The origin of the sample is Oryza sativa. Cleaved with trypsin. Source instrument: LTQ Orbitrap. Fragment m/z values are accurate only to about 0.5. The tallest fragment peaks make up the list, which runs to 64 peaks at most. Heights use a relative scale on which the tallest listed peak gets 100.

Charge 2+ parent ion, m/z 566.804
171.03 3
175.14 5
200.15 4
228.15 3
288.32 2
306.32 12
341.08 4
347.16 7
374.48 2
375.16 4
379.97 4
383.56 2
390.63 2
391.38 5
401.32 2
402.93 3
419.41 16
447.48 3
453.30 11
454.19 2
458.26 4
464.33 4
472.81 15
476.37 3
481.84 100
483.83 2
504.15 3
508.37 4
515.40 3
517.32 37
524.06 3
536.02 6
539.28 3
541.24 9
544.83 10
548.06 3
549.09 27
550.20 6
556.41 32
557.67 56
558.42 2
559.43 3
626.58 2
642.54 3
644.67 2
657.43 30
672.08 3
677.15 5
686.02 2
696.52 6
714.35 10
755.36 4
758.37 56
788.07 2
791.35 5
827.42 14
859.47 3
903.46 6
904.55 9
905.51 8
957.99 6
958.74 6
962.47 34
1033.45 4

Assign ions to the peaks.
{"171.03": "b2", "175.14": "y1", "200.15": "a3", "228.15": "b3", "306.32": "y2", "347.16": "a4", "375.16": "b4", "401.32": "y3-H2O", "419.41": "y3", "453.30": "y7^2", "458.26": "b5-H2O", "472.81": "y8-H2O^2", "476.37": "b5", "481.84": "y8^2", "517.32": "y9^2", "539.28": "y4-NH3", "556.41": "y4", "557.67": "prec-H2O^2", "559.43": "b6-H2O", "657.43": "y5", "696.52": "b7-H2O", "714.35": "b7", "758.37": "y6", "827.42": "b8", "962.47": "y8", "1033.45": "y9"}

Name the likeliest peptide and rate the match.
VAGFTTHLMR [secure]

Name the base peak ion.
The ion observed at m/z 481.84 is y8^2. It represents the last 8 residues (GFTTHLMR), charge 2+.

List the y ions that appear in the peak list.
y1, y2, y3, y4, y5, y6, y7, y8 and y9.